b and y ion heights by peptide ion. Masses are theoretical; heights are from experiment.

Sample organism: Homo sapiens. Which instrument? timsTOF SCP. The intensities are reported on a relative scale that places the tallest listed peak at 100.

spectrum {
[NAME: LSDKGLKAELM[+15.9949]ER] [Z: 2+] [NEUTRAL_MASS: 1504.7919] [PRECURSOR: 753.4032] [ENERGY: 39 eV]
Ion m/z	intensity	label
304.1616	93	y2
316.1503	30	b3
444.2453	36	b4
501.2667	81	b5
564.2810	27	y4
614.3508	75	b6
693.3236	75	y5
764.3607	100	y6
892.4557	41	y7
1062.5612	38	y9
}

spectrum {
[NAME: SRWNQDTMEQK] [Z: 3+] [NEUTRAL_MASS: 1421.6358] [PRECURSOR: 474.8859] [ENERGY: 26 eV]
Ion m/z	intensity	label
244.1404	32	b2
272.6350	50	b4++
275.1714	70	y2
376.1682	54	y6++
394.1777	29	b6++
404.2140	63	y3
430.2197	29	b3
440.1975	32	y7++
444.7016	29	b7++
535.2545	31	y4
544.2626	100	b4
636.3021	34	y5
672.3212	24	b5
751.3291	26	y6
787.3482	29	b6
879.3876	19	y7
888.3959	21	b7
}

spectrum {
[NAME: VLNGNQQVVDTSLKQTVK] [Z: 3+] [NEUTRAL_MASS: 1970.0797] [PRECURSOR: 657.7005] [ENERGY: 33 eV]
Ion m/z	intensity	label
327.2027	100	b3
347.2289	29	y3
384.2242	50	b4
452.7767	58	y8++
475.2875	43	y4
498.2671	17	b5
510.2902	33	y9++
559.8244	91	y10++
603.3824	14	y5
609.3586	38	y11++
626.3256	20	b6
673.3879	35	y12++
737.4172	40	y13++
754.3842	17	b7
794.4387	19	y14++
803.4985	53	y7
822.9494	27	y15++
853.4526	17	b8
863.4601	29	b16++
879.9709	32	y16++
904.5462	39	y8
936.5129	40	y17++
1019.5732	25	y9
1118.6416	29	y10
1217.7100	32	y11
}

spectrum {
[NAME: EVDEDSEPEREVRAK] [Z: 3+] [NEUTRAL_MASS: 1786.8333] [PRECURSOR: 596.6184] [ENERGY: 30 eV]
Ion m/z	intensity	label
374.2510	24	y3
379.7352	57	y6++
473.3195	38	y4
492.7829	44	y8++
557.3042	100	y9++
588.2148	20	b5
600.8202	20	y10++
658.3337	54	y11++
722.8550	41	y12++
758.4631	4	y6
780.3685	93	y13++
785.8526	35	b13++
821.3712	30	b14++
829.9026	22	y14++
}

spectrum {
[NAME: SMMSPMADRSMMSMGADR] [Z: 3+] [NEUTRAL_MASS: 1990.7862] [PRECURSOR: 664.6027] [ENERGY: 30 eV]
Ion m/z	intensity	label
219.0798	13	b2
350.1203	20	b3
361.1830	9	y3
384.1624	17	y7++
418.2045	19	y4
437.1523	15	b4
504.2090	20	b9++
549.2449	7	y5
571.2492	25	y10++
628.7626	8	y11++
636.2770	15	y6
664.2812	46	y12++
729.8015	30	y13++
767.3174	12	y7
778.3278	100	y14++
821.8439	50	y15++
887.3641	83	y16++
952.8843	19	y17++
}

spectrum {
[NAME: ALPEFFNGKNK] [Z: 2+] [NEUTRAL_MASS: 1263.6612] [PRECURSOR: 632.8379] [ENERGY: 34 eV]
Ion m/z	intensity	label
261.1557	100	y2
411.2238	41	b4
446.2722	34	y4
558.2922	27	b5
560.3151	17	y5
705.3607	23	b6
707.3835	18	y6
854.4519	24	y7
983.4945	17	y8
1080.5472	43	y9
}

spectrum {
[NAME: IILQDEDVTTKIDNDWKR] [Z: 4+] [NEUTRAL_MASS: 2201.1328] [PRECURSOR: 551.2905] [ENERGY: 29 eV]
Ion m/z	intensity	label
227.1754	32	b2
245.1503	49	y3++
468.3181	40	b4
473.7407	36	y7++
489.2932	31	y3
537.7881	100	y8++
588.3120	62	y9++
688.3701	39	y11++
712.3876	17	b6
718.3631	6	y5
745.8835	35	y12++
833.3900	31	y6
867.9183	36	y14++
931.9476	35	y15++
946.4741	6	y7
1175.6167	6	y9
}

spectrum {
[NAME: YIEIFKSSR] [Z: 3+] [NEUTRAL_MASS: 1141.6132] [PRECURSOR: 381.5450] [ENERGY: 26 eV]
Ion m/z	intensity	label
349.1830	61	y3
406.1973	78	b3
477.2780	71	y4
624.3464	100	y5
737.4304	43	y6
}

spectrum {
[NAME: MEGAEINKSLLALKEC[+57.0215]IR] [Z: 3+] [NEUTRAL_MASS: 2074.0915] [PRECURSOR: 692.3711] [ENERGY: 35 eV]
Ion m/z	intensity	label
261.0904	53	b2
318.1118	19	b3
353.1892	21	y5++
389.1489	26	b4
409.7313	32	y6++
437.2104	28	b8++
445.2498	20	y7++
448.2337	19	y3
480.7264	18	b9++
501.7919	19	y8++
518.1915	17	b5
537.2684	9	b10++
558.3339	22	y9++
577.2762	33	y4
601.8499	23	y10++
629.3290	16	b12++
631.2756	13	b6
665.8974	31	y11++
705.3712	100	y5
722.9189	27	y12++
779.4609	11	y13++
814.4398	14	b15++
818.4553	25	y6
843.9822	19	y14++
873.4135	19	b8
879.5007	15	y15++
889.4924	16	y7
908.0115	34	y16++
960.4455	10	b9
972.5328	17	y17++
1002.5765	21	y8
1073.5295	14	b10
1115.6605	13	y9
1202.6925	12	y10
1257.6508	14	b12
1330.7875	7	y11
1444.8304	6	y12
}